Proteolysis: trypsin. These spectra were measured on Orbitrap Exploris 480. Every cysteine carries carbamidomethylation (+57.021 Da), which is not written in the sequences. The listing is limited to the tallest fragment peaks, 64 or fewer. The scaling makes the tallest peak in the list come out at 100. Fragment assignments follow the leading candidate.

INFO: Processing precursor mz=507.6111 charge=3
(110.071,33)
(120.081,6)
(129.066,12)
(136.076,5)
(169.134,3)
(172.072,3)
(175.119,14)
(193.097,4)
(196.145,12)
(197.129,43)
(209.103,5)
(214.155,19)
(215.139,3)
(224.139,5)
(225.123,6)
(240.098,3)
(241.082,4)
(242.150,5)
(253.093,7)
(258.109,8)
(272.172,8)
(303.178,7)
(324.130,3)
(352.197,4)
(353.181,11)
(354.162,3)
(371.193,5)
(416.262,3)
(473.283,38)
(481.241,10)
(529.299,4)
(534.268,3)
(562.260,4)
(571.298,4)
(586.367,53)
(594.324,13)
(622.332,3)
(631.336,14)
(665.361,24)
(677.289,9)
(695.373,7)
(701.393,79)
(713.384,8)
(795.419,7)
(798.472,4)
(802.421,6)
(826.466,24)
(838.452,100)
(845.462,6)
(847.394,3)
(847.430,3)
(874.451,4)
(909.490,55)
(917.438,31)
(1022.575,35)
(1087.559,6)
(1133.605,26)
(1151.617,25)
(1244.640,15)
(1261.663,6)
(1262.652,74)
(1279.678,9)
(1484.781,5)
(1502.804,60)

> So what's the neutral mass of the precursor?
Mass (neutral) 1519.811 Da, computed as (m/z − 1.00728) × 3.

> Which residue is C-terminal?
Arginine, written R.

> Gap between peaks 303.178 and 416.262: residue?
Difference 113.084, in line with leucine or isoleucine (L/I) (residue mass 113.084).

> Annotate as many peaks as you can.
175.12 [y1 +R] | 303.18 [y2 +Q] | 416.26 [y3 +I] | 473.28 [y4 +G] | 586.37 [y5 +L] | 701.39 [y6 +D] | 838.45 [y7 +H] | 909.49 [y8 +A] | 1022.58 [y9 +L] | 1151.62 [y10 +E] | 1279.68 [y11 +Q] | 242.15 [b2 +QI] | 1133.61 [y10-H2O] | 1261.66 [y11-H2O] | 1262.65 [y11-NH3] | 631.34 [y11-H2O++] | 224.14 [b2-H2O] | 225.12 [b2-NH3] | 352.20 [b3-H2O] | 353.18 [b3-NH3] | 481.24 [b4-H2O] | 594.32 [b5-H2O] | 665.36 [b6-H2O] | 802.42 [b7-H2O] | 1087.56 [b10-H2O] | 214.16 [a2] | 209.10 [int(AH)] | 240.10 [int(QE-H2O)] | 253.09 [int(HD)] | 258.11 [int(QE)] | 324.13 [int(AHD)] | 371.19 [int(IQE)] | 110.07 [imm H]

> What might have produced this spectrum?
QIQELAHDLGIQR (99%)

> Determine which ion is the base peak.
m/z 838.452 represents y7, namely the last 7 residues (HDLGIQR), charge 1+.